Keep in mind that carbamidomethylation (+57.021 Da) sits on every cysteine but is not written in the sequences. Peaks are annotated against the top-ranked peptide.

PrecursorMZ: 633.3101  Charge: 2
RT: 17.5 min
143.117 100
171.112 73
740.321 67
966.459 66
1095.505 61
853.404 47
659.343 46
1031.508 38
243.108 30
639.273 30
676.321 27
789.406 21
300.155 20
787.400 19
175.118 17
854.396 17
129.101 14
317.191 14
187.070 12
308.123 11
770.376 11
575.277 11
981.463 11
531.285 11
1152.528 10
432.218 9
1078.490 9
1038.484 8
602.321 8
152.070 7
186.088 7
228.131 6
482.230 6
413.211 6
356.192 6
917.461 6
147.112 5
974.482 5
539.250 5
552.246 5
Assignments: 175.12 y1; 552.25 y4; 639.27 y5; 740.32 y6; 853.40 y7; 981.46 y8; 1038.48 y9; 1095.51 y10; 171.11 b2; 228.13 b3; 413.21 b5; 575.28 y5-CH4SO; 676.32 y6-CH4SO; 789.41 y7-CH4SO; 917.46 y8-CH4SO; 482.23 y8-H2O^2+; 974.48 y9-CH4SO; 1031.51 y10-CH4SO; 539.25 y10-H2O^2+; 143.12 a2; 186.09 GQ internal; 243.11 GGQ internal; 356.19 GGQL internal
Likeliest peptide: AVGGQLTSM[Oxidation]TER
Assignment confidence: 0.99
Other candidates: none
Modified residues: oxidation on M9
Elemental formula: C50H88N16O20S
Cleavages seen: 8 of 11
From protein: MATH domain-containing protein (pqn-87, G2HK03)
Position in protein: 1068-1079
Organism: Caenorhabditis elegans
Precursor neutral mass: 1264.606 Da
Order not fixed by the main ion series: A1-V2, M9-E11

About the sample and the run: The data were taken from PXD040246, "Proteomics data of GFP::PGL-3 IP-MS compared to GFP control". Biological source: Caenorhabditis elegans. Sample conditions: material: embryos; treatment: heat stress (26 °C); extract: GFP-Trap immunoprecipitation. The protease used was trypsin. Instrument and fragmentation method: Orbitrap Exploris 480, HCD.